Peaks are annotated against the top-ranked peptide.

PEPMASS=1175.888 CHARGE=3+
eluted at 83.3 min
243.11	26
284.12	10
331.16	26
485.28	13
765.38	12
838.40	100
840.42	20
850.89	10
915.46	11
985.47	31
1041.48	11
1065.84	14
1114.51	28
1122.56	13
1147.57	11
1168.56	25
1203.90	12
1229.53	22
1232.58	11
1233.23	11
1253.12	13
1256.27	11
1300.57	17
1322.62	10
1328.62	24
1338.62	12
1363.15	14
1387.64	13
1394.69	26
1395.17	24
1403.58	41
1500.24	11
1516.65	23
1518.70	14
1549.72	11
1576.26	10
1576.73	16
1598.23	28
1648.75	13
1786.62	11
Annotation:
| m/z | ion |
|---|---|
| 838.40 | y8 |
| 985.47 | y9 |
| 1114.51 | y10 |
| 1229.53 | y11 |
| 1300.57 | y12 |
| 1403.58 | y13 |
| 1516.65 | y14 |
| 1322.62 | y24^2+ |
| 1549.72 | y28^2+ |
| 1598.23 | y29^2+ |
| 1065.84 | y29^3+ |
| 1648.75 | y30^2+ |
| 331.16 | b3 |
ID: TQTPPVEENVTQKISDLEICADEFPGSSATYR
Assignment confidence: 0.90
Lower-ranked matches: none
Calculated mass: 3524.6617 Da | Share of listed intensity explained: 48% | Bonds covered: 11 of 31 | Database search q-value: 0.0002 | Protein's organism: Homo sapiens | Residues the ladder does not order: T1-Q2, P5-E8, N9-E18, P25-R32

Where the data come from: The biological material was derived from Homo sapiens. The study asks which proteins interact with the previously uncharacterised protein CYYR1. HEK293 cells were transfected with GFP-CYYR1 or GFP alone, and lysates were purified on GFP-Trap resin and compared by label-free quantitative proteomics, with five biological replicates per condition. Conditions of this sample: strain: HEK293; material: cell lysate; extract: GFP-Trap affinity pull-down. Digestion: trypsin. The spectra come from Q Exactive HF-X, and fragmentation was by HCD.